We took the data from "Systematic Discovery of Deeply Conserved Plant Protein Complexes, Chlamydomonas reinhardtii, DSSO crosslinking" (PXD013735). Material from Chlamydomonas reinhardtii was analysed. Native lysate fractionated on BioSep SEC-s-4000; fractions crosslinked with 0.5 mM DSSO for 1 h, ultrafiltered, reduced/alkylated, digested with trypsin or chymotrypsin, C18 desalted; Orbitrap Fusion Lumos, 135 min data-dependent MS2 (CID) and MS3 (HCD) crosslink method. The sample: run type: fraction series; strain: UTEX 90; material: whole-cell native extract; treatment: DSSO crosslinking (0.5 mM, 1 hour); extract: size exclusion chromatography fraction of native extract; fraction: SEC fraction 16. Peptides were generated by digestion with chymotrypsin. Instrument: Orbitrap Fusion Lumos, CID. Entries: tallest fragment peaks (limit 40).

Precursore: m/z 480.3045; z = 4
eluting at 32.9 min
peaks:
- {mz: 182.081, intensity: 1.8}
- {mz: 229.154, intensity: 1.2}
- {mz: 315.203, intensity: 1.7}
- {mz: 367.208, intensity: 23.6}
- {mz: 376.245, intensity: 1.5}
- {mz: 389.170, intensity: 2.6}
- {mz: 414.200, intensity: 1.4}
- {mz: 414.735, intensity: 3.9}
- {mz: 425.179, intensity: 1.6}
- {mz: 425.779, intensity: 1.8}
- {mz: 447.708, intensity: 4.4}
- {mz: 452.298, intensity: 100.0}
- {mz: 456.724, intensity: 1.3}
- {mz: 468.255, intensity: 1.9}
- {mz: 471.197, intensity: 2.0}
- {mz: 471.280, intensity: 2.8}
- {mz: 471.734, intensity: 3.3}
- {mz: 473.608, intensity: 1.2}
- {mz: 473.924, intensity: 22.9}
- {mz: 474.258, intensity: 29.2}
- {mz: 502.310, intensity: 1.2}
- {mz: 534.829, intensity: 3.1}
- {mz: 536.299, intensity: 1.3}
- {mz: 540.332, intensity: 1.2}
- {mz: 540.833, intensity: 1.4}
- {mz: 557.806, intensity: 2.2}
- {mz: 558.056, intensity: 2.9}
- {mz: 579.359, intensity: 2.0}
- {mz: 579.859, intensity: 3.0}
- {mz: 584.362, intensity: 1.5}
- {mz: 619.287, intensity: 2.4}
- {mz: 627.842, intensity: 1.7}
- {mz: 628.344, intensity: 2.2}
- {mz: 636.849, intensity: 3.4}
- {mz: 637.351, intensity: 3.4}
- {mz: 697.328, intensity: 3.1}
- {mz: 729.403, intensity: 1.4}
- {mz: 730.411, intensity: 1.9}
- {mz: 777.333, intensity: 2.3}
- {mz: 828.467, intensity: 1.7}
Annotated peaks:
  534.829 y10^2
  584.362 y11^2
  376.245 b7^2
  425.779 b8^2
Likeliest peptide: KKAVPNIVVGTPGRIKQL [0.60]
Measured neutral mass: 1917.189 Da